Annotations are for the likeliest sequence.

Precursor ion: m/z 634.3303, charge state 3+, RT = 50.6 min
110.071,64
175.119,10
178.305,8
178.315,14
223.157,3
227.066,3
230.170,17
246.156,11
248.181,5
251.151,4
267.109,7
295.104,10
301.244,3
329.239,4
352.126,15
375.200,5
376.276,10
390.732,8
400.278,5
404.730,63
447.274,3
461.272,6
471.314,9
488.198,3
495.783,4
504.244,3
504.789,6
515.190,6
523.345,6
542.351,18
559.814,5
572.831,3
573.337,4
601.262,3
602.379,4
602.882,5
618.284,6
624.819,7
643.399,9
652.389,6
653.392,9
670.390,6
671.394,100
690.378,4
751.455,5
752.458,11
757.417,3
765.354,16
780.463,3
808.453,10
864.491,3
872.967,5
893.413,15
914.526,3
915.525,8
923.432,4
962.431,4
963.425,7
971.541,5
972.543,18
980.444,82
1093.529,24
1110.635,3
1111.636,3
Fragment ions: 175.119 is y1 +R; 246.156 is y2 +A; 375.200 is y3 +E; 504.244 is y4 +E; 618.284 is y5 +N; 765.354 is y6 +F; 893.413 is y7 +Q; 980.444 is y8 +S; 1093.529 is y9 +I; 329.239 is b1 +(+229.16)-V; 400.278 is b2 +A; 471.314 is b3 +A; 542.351 is b4 +A; 671.394 is b5 +E; 808.453 is b6 +H; 404.730 is b6(2+); 461.272 is b7(2+) +I; 504.789 is b8(2+) +S; 601.262 is y5-17; 962.431 is y8-18; 963.425 is y8-17; 495.783 is b8-18(2+); 559.814 is b9-18(2+); 301.244 is a1; 643.399 is a5; 780.463 is a6; 223.157 is int(HI-28); 251.151 is int(HI); 267.109 is int(EH); 110.071 is immonium H; 230.170 is whole tag
Peptide matches: {"(+229.16)-VAAAEHISQFNEEAR": "almost certain, 99%"}
Modified residues: a TMT 6/10/11-plex tag on the N-terminus; Formula: C79[13C]4H130N23[15N]O27; Monoisotopic mass: 1899.9642 Da; Mass error: +2.6 ppm; Bonds covered: 14 of 14; Order not shown by the fragments: none

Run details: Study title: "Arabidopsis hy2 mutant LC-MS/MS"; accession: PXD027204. Species of origin: Arabidopsis thaliana. Conditions of this sample: strain: Col-4; material: seedlings; genotype: wild type; medium: half-strength Murashige and Skoog, 1% sucrose, agar; fraction: 5. The digesting enzyme was trypsin. Mass spectrometer Orbitrap Fusion Lumos, fragmentation HCD.